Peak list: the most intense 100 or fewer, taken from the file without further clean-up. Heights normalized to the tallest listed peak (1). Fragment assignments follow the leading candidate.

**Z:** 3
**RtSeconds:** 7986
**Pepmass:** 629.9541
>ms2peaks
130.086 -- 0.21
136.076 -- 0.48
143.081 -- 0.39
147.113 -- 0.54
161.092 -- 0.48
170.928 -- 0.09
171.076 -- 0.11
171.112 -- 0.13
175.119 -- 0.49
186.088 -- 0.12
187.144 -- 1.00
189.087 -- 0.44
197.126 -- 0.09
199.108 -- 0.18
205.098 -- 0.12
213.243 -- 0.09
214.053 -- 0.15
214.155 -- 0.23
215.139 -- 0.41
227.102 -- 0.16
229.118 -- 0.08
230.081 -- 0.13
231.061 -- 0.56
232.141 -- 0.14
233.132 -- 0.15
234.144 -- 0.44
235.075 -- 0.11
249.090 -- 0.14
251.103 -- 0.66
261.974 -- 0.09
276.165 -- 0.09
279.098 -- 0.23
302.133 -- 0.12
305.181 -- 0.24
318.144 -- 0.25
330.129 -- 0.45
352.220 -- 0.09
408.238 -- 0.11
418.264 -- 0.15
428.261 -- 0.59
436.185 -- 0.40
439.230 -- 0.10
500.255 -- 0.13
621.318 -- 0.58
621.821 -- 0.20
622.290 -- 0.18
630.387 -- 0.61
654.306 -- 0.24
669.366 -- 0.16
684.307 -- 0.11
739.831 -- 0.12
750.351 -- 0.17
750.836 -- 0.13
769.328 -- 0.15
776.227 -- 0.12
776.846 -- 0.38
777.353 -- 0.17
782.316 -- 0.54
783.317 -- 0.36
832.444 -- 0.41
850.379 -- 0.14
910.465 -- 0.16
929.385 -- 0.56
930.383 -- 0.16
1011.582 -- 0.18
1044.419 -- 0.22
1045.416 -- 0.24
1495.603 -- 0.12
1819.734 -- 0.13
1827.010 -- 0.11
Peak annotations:
mz,ion
147.11,y1
234.14,y2
305.18,y3
418.26,y4
669.37,y6
684.31,y11²⁺
776.85,y13²⁺
850.38,y14²⁺
189.09,b2
130.09,y1-NH3
739.83,y12-NH3²⁺
171.08,b2-H2O
318.14,b3-H2O
161.09,a2
136.08,Y immonium
777.35,y13²⁺ iso1
Candidate: STFGQNC[+57.0215]NFYHNIASK
How sure: 99%
Elemental formula: C82H118N24O26S; Calculated monoisotopic mass: 1886.8370 Da; Cleavages seen: 8 of 15; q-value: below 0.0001

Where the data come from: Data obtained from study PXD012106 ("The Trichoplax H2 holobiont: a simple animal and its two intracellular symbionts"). Derived from Trichoplax sp. H2. Recorded for this sample: material: whole animals. For digestion, trypsin was used. Spectra were acquired by HCD fragmentation; the instrument was Q Exactive.